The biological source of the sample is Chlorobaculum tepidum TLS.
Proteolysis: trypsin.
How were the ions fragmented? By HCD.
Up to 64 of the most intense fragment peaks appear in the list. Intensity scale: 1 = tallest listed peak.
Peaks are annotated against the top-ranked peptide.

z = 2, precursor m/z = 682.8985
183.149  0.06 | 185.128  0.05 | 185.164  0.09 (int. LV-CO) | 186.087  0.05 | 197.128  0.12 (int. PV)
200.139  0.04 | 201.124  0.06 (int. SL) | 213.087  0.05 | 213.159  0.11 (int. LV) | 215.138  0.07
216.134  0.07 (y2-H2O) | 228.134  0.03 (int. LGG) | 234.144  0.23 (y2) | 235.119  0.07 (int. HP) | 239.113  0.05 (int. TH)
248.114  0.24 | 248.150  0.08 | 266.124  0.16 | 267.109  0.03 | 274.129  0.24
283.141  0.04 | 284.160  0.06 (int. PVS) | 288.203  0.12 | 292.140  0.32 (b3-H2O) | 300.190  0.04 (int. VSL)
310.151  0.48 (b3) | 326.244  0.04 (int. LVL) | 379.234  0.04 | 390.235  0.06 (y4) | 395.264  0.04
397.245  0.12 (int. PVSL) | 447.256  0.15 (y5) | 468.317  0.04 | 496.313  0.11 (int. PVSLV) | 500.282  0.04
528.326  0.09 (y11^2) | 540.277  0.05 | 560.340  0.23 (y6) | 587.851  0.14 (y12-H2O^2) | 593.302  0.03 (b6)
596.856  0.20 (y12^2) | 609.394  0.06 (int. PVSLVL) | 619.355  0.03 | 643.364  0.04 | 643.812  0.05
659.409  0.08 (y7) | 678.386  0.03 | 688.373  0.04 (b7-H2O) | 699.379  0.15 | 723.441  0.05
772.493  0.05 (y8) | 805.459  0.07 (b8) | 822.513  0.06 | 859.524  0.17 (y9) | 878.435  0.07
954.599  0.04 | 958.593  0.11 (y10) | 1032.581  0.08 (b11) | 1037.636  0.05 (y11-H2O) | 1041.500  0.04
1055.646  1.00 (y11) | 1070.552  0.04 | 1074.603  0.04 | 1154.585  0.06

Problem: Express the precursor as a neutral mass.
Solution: First m/z − 1.00728, then × 2: 1363.782 Da.

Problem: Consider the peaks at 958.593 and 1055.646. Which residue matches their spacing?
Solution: Taking the difference yields 97.053, in agreement with proline (P), residue mass 97.053.

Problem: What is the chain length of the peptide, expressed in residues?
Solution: It contains 14 residues.

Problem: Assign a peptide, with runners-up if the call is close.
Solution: ATHPVSLVLGGVSK [confident]

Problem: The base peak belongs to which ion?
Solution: For m/z 1055.646, the assignment is y11: the last 11 residues (PVSLVLGGVSK), charge 1+.